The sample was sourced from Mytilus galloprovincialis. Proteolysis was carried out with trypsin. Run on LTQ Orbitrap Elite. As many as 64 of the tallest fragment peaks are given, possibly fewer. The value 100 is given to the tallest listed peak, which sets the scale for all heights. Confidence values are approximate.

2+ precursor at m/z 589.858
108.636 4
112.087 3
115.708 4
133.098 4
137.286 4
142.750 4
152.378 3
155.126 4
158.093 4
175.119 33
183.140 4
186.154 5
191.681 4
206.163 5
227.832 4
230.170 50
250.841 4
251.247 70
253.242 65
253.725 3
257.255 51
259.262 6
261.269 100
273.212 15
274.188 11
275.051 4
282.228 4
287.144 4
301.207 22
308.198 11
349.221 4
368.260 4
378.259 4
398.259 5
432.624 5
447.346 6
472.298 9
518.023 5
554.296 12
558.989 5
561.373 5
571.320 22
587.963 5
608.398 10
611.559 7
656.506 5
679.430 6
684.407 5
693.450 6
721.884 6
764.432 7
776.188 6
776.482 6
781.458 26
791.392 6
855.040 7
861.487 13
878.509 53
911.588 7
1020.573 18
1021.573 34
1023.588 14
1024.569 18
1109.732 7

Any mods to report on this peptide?
Yes, modified as follows: a TMT 6/10/11-plex tag on the N-terminus.

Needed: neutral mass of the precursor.
1177.701 Da, calculated as (m/z − 1.00728) × 2.

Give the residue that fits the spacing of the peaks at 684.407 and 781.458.
Observed difference: 97.051. Matching residue: proline (P). Residue mass: 97.053.

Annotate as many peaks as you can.
| m/z | ion |
|---|---|
| 175.119 | y1 |
| 571.320 | y5 |
| 684.407 | y6 |
| 781.458 | y7 |
| 878.509 | y8 |
| 301.207 | b1 |
| 398.259 | b2 |
| 608.398 | b4 |
| 776.482 | b6 |
| 158.093 | y1-NH3 |
| 554.296 | y5-NH3 |
| 764.432 | y7-NH3 |
| 861.487 | y8-NH3 |
| 273.212 | a1 |
| 308.198 | internal PPL |
| 112.087 | imm(R-NH3) |
| 230.170 | tag ion |

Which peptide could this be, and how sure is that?
(+229.16)-APPLPAIDR
Est. probability: 99%

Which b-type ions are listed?
b1, b2, b4 and b6.

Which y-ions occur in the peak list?
y1, y5, y6, y7 and y8.

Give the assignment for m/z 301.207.
Ion: b1. m/z: 301.207. Corresponds to the first residue (A), charge 1+.

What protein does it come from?
Basal body-orientation factor 1 (MGAL_10B061481, A0A8B6CBQ6), residues 477 to 485.